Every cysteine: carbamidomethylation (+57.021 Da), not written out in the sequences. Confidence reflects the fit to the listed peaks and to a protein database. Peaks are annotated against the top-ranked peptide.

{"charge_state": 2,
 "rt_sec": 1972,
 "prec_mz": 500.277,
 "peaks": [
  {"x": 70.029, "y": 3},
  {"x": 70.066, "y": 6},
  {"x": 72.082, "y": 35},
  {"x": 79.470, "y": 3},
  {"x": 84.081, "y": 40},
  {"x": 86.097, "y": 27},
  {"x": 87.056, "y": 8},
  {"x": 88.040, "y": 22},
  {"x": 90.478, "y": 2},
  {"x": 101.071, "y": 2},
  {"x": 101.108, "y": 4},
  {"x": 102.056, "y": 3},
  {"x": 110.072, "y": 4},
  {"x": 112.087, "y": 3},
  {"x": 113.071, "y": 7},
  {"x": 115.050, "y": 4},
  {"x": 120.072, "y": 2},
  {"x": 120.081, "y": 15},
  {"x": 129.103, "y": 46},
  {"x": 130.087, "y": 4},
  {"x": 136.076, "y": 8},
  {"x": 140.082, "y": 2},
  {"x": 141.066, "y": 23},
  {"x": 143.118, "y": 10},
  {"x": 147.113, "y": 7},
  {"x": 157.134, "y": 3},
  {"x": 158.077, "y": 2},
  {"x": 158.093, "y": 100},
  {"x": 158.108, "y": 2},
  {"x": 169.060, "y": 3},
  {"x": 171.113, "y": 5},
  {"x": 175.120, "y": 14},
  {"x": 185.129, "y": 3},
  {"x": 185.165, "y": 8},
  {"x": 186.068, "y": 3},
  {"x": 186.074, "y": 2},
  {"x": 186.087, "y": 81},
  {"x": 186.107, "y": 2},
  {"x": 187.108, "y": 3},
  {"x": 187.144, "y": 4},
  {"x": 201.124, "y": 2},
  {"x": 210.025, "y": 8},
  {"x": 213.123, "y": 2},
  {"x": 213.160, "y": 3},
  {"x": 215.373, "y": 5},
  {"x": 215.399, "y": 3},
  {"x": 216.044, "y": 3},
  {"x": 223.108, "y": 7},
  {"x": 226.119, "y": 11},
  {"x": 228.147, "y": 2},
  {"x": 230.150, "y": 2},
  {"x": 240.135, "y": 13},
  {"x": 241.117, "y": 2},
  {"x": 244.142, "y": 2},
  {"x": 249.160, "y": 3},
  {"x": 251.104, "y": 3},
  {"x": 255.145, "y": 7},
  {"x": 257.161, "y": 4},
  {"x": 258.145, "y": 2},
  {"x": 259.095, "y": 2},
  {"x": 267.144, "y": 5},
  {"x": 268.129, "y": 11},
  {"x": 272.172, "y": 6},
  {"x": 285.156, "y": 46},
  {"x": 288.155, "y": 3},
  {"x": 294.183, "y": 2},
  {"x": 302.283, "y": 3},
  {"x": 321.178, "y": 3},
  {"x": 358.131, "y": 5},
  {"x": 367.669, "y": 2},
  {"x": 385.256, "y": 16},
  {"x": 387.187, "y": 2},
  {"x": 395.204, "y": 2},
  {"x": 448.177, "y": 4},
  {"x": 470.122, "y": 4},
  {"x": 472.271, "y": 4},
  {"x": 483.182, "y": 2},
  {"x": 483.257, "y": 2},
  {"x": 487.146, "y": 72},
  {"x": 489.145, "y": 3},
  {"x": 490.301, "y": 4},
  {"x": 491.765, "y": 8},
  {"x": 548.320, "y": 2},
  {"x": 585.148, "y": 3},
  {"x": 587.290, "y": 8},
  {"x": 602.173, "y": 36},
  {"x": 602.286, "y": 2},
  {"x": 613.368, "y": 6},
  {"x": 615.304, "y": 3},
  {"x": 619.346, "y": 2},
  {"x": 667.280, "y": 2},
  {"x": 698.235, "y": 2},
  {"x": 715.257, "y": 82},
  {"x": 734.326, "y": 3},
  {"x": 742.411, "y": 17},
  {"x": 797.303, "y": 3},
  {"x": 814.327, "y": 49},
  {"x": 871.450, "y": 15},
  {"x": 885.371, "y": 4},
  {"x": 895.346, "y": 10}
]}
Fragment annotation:
mz,ion
70.07,Imm-P
84.08,Imm-K-NH3
86.10,Imm-L/I
88.04,Imm-D
101.11,a1
102.06,Imm-E
112.09,Imm-R-NH3
158.09,y1-NH3
175.12,y1
230.15,a2
240.14,b2-H2O
241.12,b2-NH3
255.15,y2-NH3
258.15,b2
272.17,y2
385.26,y3
387.19,b3
483.26,y4-NH3
491.77,prec-NH3(2+)
613.37,y5
615.30,b5
742.41,y6
871.45,y7
Candidates:
#1 KEEIDLPR: confident, 99%
Order not shown by the fragments: I4-D5
Apparently also in the isolation window: RAPFDM[Oxidation]FEGGTKK/3 at m/z 500.58, with y1 147.11, b2 228.15, b4 472.27, y5 490.30, y6 619.35, b6 734.33

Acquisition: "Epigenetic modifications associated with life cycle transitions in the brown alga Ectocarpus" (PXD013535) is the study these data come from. The analysed material came from Ectocarpus siliculosus. Sample details: strain: Ec32; material: histones from isolated nuclei; extract: acid-extracted histones, SDS-PAGE gel band, protease digest. Digestion: trypsin. Tandem mass spectra were obtained on Q Exactive HF-X by means of HCD fragmentation.